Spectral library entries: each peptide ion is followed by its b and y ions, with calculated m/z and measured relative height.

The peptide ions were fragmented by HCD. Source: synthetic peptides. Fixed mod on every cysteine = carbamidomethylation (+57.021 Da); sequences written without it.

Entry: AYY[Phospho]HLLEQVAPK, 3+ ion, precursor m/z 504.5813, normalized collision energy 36
> 244.166 999 "y2"
> 615.196 380 "b4"
> 315.203 290 "y3"
> 728.280 280 "b5"
> 147.113 270 "y1"
> 671.372 160 "y6"
> 478.137 140 "b3"
> 841.364 140 "b6"
> 970.407 110 "b7"
> 414.271 90 "y4"
> 542.330 90 "y5"
> 784.456 90 "y7"
> 639.318 80 "y10^2+"
> 1098.466 80 "b8"
> 897.540 70 "y8"
> 549.736 60 "b8^2+"
> 235.108 50 "b2"
> 485.707 50 "b7^2+"
> 517.803 50 "y9^2+"
> 720.850 50 "y11^2+"
> 364.644 30 "b5^2+"
> 308.102 20 "b4^2+"

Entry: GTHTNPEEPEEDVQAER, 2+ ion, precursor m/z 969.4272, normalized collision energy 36
> 1072.491 999 "y9"
> 1427.629 859 "y12"
> 602.326 609 "y5"
> 296.135 519 "b3"
> 175.119 300 "y1"
> 397.183 290 "b4"
> 1642.719 170 "y14"
> 511.226 150 "b5"
> 1201.533 150 "y10"
> 1541.671 140 "y13"
> 717.353 130 "y6"
> 846.395 90 "y7"
> 1330.576 80 "y11"
> 375.199 60 "y3"
> 503.257 60 "y4"

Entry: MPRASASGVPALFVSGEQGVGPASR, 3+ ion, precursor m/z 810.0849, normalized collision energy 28
> 1044.507 999 "y11"
> 857.430 929 "b9"
> 487.262 919 "y5"
> 643.352 759 "y7"
> 957.475 619 "y10"
> 513.263 330 "b11^2+"
> 1143.575 330 "y12"
> 771.411 300 "y8"
> 1025.520 300 "b11"
> 569.805 290 "b12^2+"
> 1138.604 290 "b12"
> 430.241 280 "y4"
> 829.422 260 "b17^2+"
> 1290.644 220 "y13"
> 900.453 180 "y9"
> 477.745 170 "b10^2+"
> 758.361 170 "b8"
> 1285.672 170 "b13"
> 586.331 130 "y6"
> 1384.741 100 "b14"
> 175.119 90 "y1"
> 262.151 90 "y2"
> 786.412 80 "y16^2+"
> 921.962 60 "b19^2+"
> 1403.728 50 "y14"
> 614.308 40 "b6"
> 692.874 40 "b14^2+"
> 971.496 40 "b20^2+"
> 1571.818 40 "y16"
> 522.757 30 "y11^2+"
> 572.291 30 "y12^2+"
> 701.340 30 "b7"
> 1127.568 30 "b24^2+"
> 379.684 20 "b8^2+"
> 386.209 20 "y8^2+"
> 736.390 20 "b15^2+"
> 1474.765 20 "y15"
> 1657.837 20 "b17"

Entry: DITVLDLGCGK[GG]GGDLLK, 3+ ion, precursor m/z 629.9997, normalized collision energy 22
> 830.440 999 "y15^2+"
> 730.382 490 "y13^2+"
> 779.917 250 "y14^2+"
> 229.118 170 "b2"
> 673.840 160 "y12^2+"
> 330.166 90 "b3"
> 559.785 60 "y10^2+"
> 616.327 60 "y11^2+"
> 429.234 50 "b4"
> 602.351 40 "y6"
> 1118.562 30 "y10"
> 531.274 20 "y9^2+"
> 542.318 20 "b5"
> 147.113 10 "y1"
> 373.281 10 "y3"
> 451.259 10 "y8^2+"
> 901.510 10 "y8"

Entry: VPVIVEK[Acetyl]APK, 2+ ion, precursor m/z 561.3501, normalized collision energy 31
> 826.503 999 "y7"
> 511.816 959 "y9^2+"
> 197.128 729 "b2"
> 713.419 659 "y6"
> 925.572 529 "y8"
> 614.351 260 "y5"
> 296.197 180 "b3"
> 1022.624 170 "y9"
> 244.166 150 "y2"
> 409.281 130 "b4"
> 485.308 110 "y4"
> 315.203 80 "y3"
> 147.113 20 "y1"
> 508.349 20 "b5"
> 637.392 20 "b6"
> 807.497 20 "b7"

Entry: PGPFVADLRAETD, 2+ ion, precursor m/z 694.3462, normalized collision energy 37
> 704.357 999 "y6"
> 890.421 669 "y8"
> 989.490 509 "y9"
> 155.081 480 "b2"
> 1136.558 300 "y10"
> 1290.632 240 "y12"
> 819.384 230 "y7"
> 399.203 200 "b4"
> 252.134 100 "b3"
> 1233.611 100 "y11"
> 591.273 70 "y5"
> 235.092 60 "y2"
> 498.271 60 "b5"
> 134.045 30 "y1"
> 617.309 30 "y11^2+"
> 569.308 20 "b6"
> 684.335 20 "b7"

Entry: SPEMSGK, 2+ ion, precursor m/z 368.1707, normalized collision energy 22
> 324.655 999 "y6^2+"
> 551.249 310 "y5"
> 185.092 110 "b2"
> 422.207 110 "y4"
> 648.302 110 "y6"
> 291.166 60 "y3"
> 314.135 40 "b3"
> 204.134 30 "y2"
> 147.113 20 "y1"
> 445.175 10 "b4"